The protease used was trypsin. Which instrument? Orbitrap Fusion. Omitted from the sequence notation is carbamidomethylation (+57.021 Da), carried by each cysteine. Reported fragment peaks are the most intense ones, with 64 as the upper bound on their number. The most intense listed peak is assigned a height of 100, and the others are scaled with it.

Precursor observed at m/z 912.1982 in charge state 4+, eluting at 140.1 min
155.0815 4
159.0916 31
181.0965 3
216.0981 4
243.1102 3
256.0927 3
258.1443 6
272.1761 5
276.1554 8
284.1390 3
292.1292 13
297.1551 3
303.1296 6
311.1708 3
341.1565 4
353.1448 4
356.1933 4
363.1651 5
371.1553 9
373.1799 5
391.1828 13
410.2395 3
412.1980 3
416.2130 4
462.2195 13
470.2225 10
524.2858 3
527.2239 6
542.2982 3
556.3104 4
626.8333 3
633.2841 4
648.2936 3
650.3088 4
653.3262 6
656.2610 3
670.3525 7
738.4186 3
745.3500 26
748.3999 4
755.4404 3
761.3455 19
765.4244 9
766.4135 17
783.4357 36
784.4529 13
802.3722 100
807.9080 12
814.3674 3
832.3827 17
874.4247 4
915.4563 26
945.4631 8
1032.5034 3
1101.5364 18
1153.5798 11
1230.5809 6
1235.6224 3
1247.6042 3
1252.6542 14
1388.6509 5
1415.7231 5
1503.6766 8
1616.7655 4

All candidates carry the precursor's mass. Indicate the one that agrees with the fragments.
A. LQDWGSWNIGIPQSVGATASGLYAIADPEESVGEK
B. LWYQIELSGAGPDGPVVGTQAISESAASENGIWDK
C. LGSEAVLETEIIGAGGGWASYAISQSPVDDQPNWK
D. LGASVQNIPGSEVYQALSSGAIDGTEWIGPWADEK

D fits best. A count of matched b and y ions gives 3 for A, 0 for B, 2 for C and 19 for D.

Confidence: 99%
Matched peaks: internal PG = 155.0815, immonium W = 159.0916, internal GAS = 216.0981, internal QN = 243.1102, y2-H2O = 258.1443, y2 = 276.1554, internal PW = 284.1390, internal YQ = 292.1292, internal SSGA = 303.1296, b4-H2O = 311.1708, internal QNI = 356.1933, internal YQA = 363.1651, internal PGSE = 371.1553, y6++ = 373.1799, y3 = 391.1828, b5-H2O = 410.2395, internal GPWA = 412.1980, y4 = 462.2195, internal PGSEV = 470.2225, b6 = 556.3104, internal PGSEVY = 633.2841, y5 = 648.2936, b7-NH3 = 653.3262, b7 = 670.3525, y6 = 745.3500, a8 = 755.4404, b8-H2O = 765.4244, b8-NH3 = 766.4135, b8 = 783.4357, y7 = 802.3722, y8 = 915.4563, y9 = 1101.5364, b12 = 1153.5798, y10 = 1230.5809, b13-NH3 = 1235.6224, b13 = 1252.6542, y12 = 1388.6509, b14 = 1415.7231, y13 = 1503.6766, y14 = 1616.7655